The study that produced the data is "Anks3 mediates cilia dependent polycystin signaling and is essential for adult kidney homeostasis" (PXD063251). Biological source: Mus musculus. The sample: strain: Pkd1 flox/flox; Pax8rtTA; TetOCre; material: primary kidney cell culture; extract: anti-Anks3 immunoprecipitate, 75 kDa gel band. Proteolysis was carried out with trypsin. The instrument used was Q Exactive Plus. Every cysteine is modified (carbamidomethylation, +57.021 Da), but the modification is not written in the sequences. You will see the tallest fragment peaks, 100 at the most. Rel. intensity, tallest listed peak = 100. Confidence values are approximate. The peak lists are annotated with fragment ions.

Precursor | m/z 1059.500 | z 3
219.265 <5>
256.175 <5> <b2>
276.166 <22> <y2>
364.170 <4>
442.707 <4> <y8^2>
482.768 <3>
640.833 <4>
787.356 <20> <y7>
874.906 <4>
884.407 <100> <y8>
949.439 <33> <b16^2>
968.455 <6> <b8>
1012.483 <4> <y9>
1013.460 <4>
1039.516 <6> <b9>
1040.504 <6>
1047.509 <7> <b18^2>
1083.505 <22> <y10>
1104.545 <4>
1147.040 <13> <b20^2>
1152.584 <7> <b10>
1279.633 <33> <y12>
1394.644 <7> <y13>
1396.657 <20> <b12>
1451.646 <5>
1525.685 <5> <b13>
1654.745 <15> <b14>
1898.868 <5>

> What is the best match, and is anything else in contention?
1. RVPEVEEEALEDEEKDPVAQPPPSDDTR (99%)